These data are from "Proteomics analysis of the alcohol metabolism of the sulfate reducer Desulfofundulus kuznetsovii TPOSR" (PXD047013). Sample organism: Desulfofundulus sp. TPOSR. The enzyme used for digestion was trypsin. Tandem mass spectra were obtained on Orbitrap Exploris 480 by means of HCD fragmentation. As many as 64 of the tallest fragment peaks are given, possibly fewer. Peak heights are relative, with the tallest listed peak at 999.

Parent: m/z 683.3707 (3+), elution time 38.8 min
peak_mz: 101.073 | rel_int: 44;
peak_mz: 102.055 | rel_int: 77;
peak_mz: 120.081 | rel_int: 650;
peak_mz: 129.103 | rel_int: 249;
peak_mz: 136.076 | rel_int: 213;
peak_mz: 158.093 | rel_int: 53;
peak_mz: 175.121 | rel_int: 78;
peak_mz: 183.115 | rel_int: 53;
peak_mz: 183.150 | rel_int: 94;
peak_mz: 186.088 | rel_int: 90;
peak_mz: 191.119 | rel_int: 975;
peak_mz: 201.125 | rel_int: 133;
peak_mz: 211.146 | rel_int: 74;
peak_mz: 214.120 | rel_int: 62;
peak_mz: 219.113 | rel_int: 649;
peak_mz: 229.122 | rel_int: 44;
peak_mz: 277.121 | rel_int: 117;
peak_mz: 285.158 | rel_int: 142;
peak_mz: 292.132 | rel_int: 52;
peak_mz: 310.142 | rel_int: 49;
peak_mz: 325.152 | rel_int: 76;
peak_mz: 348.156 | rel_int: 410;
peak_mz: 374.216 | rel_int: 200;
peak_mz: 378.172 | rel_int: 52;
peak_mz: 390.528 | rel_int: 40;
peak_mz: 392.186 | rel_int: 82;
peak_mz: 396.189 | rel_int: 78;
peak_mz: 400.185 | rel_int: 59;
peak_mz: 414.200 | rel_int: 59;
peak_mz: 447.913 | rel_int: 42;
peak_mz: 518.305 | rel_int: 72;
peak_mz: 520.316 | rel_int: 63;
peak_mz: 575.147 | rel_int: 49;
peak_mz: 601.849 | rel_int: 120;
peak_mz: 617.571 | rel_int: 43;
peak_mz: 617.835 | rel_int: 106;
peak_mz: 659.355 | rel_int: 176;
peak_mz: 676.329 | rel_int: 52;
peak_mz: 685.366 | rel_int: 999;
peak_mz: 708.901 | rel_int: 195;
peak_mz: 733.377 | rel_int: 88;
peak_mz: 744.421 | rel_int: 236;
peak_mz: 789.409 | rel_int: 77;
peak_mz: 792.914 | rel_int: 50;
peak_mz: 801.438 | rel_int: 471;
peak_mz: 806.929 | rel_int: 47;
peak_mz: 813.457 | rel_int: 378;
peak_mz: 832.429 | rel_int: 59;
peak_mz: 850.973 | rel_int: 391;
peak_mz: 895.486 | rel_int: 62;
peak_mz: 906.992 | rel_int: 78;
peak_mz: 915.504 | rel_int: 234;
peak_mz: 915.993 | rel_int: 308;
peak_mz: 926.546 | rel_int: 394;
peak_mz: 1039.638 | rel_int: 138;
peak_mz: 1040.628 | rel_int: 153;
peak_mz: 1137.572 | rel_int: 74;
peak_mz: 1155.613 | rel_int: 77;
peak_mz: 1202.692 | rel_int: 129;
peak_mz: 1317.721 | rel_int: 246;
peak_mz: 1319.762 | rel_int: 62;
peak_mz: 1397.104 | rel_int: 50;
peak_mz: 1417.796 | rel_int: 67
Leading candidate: AFEVNAVDYLLKPVDQAR 99%
Formula: C93H146N24O28 | Precursor error: +8.0 ppm | Measured neutral mass: 2047.090 Da
Peak annotations:
y1 +R: 175.121
y3 +QA: 374.216
y6 +PVD: 685.366
y7 +K: 813.457
y8 +L: 926.546
y9 +L: 1039.638
y9^2: 520.316
y10 +Y: 1202.692
y10^2: 601.849
y11 +D: 1317.721
y11^2: 659.355
y12^2 +V: 708.901
y13^2 +A: 744.421
y14^2 +N: 801.438
y15^2 +V: 850.973
y16^2 +E: 915.504
b2 +AF: 219.113
b3 +E: 348.156
y1-NH3: 158.093
y14-NH3^2: 792.914
y16-NH3^2: 906.992
a2: 191.119
internal-NA: 186.088
internal-VN: 214.120
internal-FE: 277.121
internal-VNA: 285.158
internal-DYL: 392.186
internal-NAVD: 400.185
internal-EVNA: 414.200
imm Q: 101.073
imm E: 102.055
imm F: 120.081
imm Y: 136.076